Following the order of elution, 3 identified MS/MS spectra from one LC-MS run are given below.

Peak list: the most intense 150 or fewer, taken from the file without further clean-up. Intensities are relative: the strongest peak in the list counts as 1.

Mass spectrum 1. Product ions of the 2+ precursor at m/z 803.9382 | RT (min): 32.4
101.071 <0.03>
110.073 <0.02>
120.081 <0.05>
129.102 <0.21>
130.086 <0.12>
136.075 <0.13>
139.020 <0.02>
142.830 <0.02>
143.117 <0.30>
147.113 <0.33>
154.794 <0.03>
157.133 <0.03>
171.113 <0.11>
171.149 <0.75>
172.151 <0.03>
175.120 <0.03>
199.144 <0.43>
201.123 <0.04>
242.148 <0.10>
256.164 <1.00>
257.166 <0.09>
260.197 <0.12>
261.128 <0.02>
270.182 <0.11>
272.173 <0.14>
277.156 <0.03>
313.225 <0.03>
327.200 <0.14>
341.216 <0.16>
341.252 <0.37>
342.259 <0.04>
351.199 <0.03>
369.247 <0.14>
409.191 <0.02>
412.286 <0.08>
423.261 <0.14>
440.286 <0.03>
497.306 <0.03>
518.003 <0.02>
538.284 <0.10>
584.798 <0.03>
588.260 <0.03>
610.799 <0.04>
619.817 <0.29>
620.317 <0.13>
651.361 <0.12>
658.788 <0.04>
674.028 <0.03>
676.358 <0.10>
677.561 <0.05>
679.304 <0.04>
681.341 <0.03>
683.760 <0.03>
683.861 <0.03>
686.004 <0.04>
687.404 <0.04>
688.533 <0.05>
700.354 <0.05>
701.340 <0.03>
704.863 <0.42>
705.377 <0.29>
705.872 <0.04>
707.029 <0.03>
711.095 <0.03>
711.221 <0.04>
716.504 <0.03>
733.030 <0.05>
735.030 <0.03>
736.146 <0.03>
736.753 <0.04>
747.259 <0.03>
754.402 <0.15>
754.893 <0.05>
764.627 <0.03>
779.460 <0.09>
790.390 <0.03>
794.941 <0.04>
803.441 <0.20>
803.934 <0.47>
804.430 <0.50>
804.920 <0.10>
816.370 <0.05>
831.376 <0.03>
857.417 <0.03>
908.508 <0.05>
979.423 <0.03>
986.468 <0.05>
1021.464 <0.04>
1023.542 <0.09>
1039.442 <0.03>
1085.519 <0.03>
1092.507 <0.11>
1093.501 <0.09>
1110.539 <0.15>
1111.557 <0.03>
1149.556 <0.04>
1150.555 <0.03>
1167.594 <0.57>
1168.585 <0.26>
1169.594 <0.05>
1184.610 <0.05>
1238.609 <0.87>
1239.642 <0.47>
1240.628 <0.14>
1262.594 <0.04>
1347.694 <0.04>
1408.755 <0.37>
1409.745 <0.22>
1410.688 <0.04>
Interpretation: VVGIAGSDEKIDYLK
Reliability: 99%
Assigned peaks: y1-H2O 129.102, y1-NH3 130.086, imm Y 136.075, internal GI-CO 143.117, y1 147.113, internal GI 171.113, a2 171.149, a2 iso1 172.151, b2 199.144, internal GIA 242.148, b3 256.164, b3 iso1 257.166, y2 260.197, internal VGI 270.182, internal YL 277.156, internal VGIA 341.216, a4 341.252, a4 iso1 342.259, b4 369.247, y3 423.261, b5 440.286, b6 497.306, y4 538.284, y11-H2O++ 610.799, y11++ 619.817, y11++ iso1 620.317, y5 651.361, y12++ 676.358, y13++ 704.863, y14++ 754.402, y6 779.460, parent-H2O++ 794.941, parent++ 803.934, parent++ iso1 804.430, y7 908.508, y8 1023.542, y10-H2O 1149.556, y10-H2O iso1 1150.555, y10 1167.594, b12 1184.610, y11 1238.609, b13 1347.694, y13 1408.755

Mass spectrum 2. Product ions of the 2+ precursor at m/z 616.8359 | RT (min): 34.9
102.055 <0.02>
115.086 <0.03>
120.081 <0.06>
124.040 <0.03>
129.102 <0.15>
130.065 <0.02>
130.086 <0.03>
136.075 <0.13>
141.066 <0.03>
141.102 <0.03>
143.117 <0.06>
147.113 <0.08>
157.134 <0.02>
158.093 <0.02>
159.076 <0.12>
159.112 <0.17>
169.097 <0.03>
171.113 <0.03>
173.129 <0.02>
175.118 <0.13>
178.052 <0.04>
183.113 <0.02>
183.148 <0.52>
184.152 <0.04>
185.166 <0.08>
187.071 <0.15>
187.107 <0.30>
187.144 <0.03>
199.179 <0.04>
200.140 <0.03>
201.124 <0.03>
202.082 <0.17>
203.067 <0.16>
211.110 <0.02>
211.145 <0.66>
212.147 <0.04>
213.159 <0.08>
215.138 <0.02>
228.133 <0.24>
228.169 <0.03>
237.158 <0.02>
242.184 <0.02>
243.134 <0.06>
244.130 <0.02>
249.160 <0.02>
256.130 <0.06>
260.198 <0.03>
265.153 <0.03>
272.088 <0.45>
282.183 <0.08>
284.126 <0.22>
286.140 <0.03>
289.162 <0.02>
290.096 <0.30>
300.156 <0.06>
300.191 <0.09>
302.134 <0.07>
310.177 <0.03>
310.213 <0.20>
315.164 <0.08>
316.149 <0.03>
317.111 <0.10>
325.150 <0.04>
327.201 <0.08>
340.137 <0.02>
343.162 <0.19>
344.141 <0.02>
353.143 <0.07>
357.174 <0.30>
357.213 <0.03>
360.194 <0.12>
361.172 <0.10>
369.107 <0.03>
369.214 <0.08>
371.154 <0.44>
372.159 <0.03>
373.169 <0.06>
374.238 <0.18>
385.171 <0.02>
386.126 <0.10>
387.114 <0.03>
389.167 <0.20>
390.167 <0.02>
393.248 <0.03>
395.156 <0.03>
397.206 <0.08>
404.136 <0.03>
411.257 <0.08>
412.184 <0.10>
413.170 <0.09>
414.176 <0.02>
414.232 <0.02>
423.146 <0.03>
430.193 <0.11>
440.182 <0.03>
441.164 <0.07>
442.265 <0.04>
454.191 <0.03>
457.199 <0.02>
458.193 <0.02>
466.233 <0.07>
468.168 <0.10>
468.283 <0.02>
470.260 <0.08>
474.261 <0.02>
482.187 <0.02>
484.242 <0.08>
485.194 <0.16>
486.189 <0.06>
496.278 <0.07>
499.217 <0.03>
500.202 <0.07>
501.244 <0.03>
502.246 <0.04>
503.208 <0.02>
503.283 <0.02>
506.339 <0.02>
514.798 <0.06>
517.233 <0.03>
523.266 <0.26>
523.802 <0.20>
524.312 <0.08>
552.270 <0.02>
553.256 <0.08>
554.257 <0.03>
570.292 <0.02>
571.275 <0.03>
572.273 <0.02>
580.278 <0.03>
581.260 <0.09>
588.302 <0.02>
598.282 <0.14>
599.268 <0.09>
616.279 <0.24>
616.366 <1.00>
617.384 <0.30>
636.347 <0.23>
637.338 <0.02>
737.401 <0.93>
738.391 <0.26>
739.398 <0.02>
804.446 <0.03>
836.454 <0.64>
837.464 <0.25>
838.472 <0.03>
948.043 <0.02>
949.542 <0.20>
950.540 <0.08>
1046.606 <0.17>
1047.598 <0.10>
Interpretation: GEPLVTLYANR
Reliability: 99%
Assigned peaks: imm E 102.055, imm Y 136.075, y1-NH3 158.093, a2 159.076, y1 175.118, b2 187.071, a3 256.130, b3 284.126, y2 289.162, internal PLV 310.213, y3 360.194, a4 369.214, b4 397.206, internal PLVT 411.257, a5 468.283, b5 496.278, y9-H2O++ 514.798, y4 523.266, y9++ 523.802, y5 636.347, y6 737.401, y7 836.454, y7 iso1 837.464, y7 iso2 838.472, y8 949.542, y8 iso1 950.540, y9 1046.606

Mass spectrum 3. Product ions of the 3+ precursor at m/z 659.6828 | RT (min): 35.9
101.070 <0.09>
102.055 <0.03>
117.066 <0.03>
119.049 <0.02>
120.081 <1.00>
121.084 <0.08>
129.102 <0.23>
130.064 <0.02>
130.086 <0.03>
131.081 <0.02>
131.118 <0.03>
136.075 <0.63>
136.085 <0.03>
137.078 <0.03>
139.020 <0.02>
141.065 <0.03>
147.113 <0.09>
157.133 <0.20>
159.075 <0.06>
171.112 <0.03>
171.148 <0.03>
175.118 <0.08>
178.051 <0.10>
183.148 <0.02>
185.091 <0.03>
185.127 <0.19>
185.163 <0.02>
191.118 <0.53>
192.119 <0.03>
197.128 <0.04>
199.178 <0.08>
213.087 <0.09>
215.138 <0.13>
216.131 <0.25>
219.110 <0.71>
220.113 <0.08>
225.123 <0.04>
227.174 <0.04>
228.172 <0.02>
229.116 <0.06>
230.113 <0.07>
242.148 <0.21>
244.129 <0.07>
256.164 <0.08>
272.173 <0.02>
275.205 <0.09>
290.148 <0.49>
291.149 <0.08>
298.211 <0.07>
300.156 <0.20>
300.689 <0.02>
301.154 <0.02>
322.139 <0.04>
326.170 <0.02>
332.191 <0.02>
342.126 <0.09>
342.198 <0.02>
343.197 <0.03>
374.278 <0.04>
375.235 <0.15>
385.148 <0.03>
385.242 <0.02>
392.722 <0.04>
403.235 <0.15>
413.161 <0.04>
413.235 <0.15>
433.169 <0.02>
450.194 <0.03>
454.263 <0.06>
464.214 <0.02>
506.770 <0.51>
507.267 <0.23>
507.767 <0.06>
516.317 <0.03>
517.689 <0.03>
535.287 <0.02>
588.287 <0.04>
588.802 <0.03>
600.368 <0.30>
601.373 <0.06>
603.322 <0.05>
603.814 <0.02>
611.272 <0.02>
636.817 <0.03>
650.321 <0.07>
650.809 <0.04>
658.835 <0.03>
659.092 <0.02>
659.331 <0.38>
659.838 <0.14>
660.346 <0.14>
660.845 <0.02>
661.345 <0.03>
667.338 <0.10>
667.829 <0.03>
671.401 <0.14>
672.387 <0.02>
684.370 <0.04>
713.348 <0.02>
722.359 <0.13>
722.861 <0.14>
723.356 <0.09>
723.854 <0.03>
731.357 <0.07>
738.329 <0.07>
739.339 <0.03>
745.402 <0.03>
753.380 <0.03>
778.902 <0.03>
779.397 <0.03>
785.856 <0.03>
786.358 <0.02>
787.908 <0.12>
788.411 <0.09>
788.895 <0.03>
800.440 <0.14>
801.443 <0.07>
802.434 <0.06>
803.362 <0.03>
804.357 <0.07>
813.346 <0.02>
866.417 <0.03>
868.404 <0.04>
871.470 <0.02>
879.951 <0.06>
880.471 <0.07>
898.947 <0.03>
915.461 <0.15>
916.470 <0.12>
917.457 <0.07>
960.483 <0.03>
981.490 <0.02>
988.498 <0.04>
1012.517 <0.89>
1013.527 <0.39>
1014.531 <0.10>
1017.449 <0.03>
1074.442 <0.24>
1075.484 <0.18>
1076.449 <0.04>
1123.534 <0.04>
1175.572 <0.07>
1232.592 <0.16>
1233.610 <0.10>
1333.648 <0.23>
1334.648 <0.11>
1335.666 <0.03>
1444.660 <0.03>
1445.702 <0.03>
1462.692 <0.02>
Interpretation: FAAIIQTGYPDEAPEVKK
Reliability: 99%
Assigned peaks: imm Q 101.070, imm E 102.055, imm F 120.081, imm F iso1 121.084, y1-H2O 129.102, y1-NH3 130.086, internal TG-CO 131.081, imm Y 136.075, imm Y iso1 137.078, internal TG-H2O 141.065, y1 147.113, internal AI-CO 157.133, internal TG 159.075, internal AI 185.127, a2 191.118, a2 iso1 192.119, internal II-CO 199.178, b2 219.110, b2 iso1 220.113, internal II 227.174, internal EV 229.116, internal QT 230.113, internal IQ 242.148, internal AAI 256.164, y2 275.205, b3 290.148, b3 iso1 291.149, internal AII 298.211, y5++ 300.689, internal PEV 326.170, internal PDE 342.126, y3 374.278, a4 375.235, b4 403.235, internal PDEA 413.161, internal GYPD 433.169, internal QTGY 450.194, internal PEVK 454.263, y9++ 506.770, y9++ iso1 507.267, y9++ iso2 507.767, b5 516.317, y10++ 588.287, y5 600.368, y5 iso1 601.373, y12++ 667.338, y6 671.401, y13-H2O++ 722.359, y13-NH3++ 722.861, y13-NH3++ iso1 723.356, y13-NH3++ iso2 723.854, y13++ 731.357, b7 745.402, y14-H2O++ 778.902, y14-H2O++ iso1 779.397, y14++ 787.908, y14++ iso1 788.411, y7 800.440, y7 iso1 801.443, b8 802.434, y16++ 879.951, y8 915.461, y8 iso1 916.470, y9 1012.517, y9 iso1 1013.527, y9 iso2 1014.531, y10 1175.572, y11 1232.592, y12 1333.648, y12 iso1 1334.648, y13-NH3 1444.660

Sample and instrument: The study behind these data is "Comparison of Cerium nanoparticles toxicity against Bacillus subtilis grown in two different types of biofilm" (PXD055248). The origin of the sample is Bacillus subtilis. Sample details: strain: NCIB3610. Digestion enzyme: trypsin. Instrument used: Q Exactive.